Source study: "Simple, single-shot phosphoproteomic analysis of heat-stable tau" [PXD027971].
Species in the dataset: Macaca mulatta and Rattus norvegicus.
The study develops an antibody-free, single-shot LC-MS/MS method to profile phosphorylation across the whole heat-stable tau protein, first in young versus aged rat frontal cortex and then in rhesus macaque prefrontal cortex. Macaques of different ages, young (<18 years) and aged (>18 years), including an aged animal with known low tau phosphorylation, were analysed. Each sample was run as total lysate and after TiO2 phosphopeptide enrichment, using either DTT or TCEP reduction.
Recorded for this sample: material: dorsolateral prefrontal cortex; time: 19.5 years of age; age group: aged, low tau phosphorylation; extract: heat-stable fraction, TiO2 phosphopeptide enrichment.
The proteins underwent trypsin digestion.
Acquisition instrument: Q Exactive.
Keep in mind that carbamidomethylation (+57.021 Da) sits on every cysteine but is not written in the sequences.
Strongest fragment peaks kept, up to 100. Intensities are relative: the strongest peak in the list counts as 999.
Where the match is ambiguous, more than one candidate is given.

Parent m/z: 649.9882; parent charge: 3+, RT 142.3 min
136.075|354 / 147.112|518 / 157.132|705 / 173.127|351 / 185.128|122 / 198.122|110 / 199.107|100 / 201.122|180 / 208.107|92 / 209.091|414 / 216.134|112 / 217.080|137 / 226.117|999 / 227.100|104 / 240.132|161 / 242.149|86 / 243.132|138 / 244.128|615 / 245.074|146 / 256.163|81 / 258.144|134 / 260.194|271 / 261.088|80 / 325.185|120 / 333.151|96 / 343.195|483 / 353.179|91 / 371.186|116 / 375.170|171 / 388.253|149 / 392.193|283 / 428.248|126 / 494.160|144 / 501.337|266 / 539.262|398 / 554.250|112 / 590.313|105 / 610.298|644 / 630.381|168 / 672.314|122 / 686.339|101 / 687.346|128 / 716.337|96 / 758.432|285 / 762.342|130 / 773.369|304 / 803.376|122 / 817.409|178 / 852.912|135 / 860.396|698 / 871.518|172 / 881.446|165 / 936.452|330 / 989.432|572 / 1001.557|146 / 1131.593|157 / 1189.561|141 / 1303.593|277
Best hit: DKVSSKNSLESYAFNMK (99%)
Bonds covered: 12 of 16
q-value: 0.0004
Residues the ladder does not order: D1-K2, S8-L9, N15-M16
Peak labels: 226.117 [b2-H2O], 860.396 [y7], 610.298 [y5], 244.128 [b2], 989.432 [y8], 147.112 [y1], 343.195 [b3], 539.262 [y4], 136.075 [Y immonium], 173.127 [internal-SL-CO], 773.369 [y6], 392.193 [y3], 1303.593 [y11], 201.122 [internal-SL], 375.170 [y3-NH3], 1189.561 [y10], 243.132 [internal-LE], 217.080 [internal-ES], 852.912 [y15^2], 803.376 [y14^2], 325.185 [b3-H2O], 216.134 [a2], 227.100 [b2-NH3], 716.337 [y12^2]
Likely co-fragmented peptide: ALKDEEKMELQEIQLK (3+), giving 185.128 [b2], 260.194 [y2], 388.253 [y3], 428.248 [b4], 501.337 [y4], 630.381 [y5], 758.432 [y6], 871.518 [y7]